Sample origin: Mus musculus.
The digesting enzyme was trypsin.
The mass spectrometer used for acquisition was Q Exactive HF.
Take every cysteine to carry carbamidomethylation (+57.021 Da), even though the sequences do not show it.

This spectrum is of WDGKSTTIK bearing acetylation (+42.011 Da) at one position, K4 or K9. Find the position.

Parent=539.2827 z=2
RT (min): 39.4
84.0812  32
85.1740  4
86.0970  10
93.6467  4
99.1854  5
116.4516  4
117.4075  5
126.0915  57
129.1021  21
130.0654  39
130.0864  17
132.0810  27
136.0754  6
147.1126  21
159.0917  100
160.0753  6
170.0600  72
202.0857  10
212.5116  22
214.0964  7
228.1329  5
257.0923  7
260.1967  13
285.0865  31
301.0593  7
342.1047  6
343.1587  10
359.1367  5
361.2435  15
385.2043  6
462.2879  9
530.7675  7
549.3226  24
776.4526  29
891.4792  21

The position is K4, as in WDGK(+42.01)STTIK. A fit to y1 at 147.1126, y3 at 361.2435 and y5 at 549.3226 is obtained with K4 and not with K9.

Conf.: 0.99
Peak annotations:
84.0812 → imm(K-NH3)
86.0970 → imm(L/I)
126.0915 → imm(K(ac)-NH3)
129.1021 → y1-H2O
130.0864 → y1-NH3
147.1126 → y1
159.0917 → imm(W)
228.1329 → internal GK(+42.01)
260.1967 → y2
343.1587 → internal DGK(+42.01)
359.1367 → b3
361.2435 → y3
462.2879 → y4
530.7675 → precursor-NH3++
549.3226 → y5
776.4526 → y7
891.4792 → y8